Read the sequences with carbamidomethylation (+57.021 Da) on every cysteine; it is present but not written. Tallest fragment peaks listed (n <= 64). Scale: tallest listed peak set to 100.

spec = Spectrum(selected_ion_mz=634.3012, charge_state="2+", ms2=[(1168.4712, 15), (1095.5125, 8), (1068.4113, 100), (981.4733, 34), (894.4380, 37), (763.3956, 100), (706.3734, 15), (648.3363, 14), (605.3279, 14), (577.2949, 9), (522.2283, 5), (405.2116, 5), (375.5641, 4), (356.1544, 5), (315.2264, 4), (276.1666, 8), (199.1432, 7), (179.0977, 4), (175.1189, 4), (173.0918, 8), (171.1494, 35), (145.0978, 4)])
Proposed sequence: ATNSMGTSIETR, probability 99%
Molecular formula: C49H86N16O21S | Calculated monoisotopic mass: 1266.5874 Da | Mass error: +0.3 ppm | Intensity explained: 55% | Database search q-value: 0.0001 | From protein: receptor protein-tyrosine kinase (LOC113508407, A0A7E5X470) | Location: 525-536 | Species: Trichoplusia ni | Observed mass: 1266.588 Da | Residues the ladder does not order: A1-T2, S8-I9
Explained peaks: [(175.1189, "y1+"), (276.1666, "y2+"), (405.2116, "y3+"), (605.3279, "y5+"), (706.3734, "y6+"), (763.3956, "y7+"), (894.4380, "y8+"), (981.4733, "y9+"), (1095.5125, "y10+"), (173.0918, "b2+"), (356.1544, "b4-H2O+"), (145.0978, "a2+")]

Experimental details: The study covers Spodoptera frugiperda and Trichoplusia ni. Conditions of this sample: strain: High Five; material: cells; extract: tryptic peptides, high pH reversed-phase prefractionated; method: MaxQuant Andromeda peak list, HCD FTMS. The digesting enzyme was trypsin. The peak lists were processed by MaxQuant, which moves fragments of known charge to their 1+ m/z.